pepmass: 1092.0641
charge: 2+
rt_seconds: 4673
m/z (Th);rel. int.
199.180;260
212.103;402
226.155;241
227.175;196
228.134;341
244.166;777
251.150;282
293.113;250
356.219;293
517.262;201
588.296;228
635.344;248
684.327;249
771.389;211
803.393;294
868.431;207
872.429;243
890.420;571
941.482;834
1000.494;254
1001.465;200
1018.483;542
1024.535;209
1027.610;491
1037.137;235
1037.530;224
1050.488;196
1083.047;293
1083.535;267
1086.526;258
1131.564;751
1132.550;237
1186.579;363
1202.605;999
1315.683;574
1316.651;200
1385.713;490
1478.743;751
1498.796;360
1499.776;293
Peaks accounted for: 199.180 -> a2 | 226.155 -> y2-H2O | 227.175 -> b2 | 244.166 -> y2 | 293.113 -> int(EY) | 356.219 -> b3 | 517.262 -> y5 | 588.296 -> y6 | 803.393 -> y8 | 890.420 -> y9 | 1001.465 -> y10-NH3 | 1018.483 -> y10 | 1083.047 -> precursor-H2O++ | 1131.564 -> y11 | 1202.605 -> y12 | 1315.683 -> y13 | 1478.743 -> y14
Putative IDs:
  IIEYSVYLAIQSSQASGEPK (99%)
Monoisotopic mass: 2182.1158 Da; Cleavages seen: 12 of 19; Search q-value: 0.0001; Species: Mus musculus; Precursor neutral mass: 2182.114 Da

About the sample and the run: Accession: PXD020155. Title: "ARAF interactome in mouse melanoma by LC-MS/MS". The sample material stems from Mus musculus. Sample conditions: strain: NRAS-mutated mouse melanoma cells; material: cultured melanoma cells; medium: HAM F-12 with 10% fetal bovine serum; extract: anti-ARAF immunoprecipitation, on-bead tryptic digest. The sample was digested using trypsin. Recorded with HCD fragmentation (instrument: Q Exactive HF-X).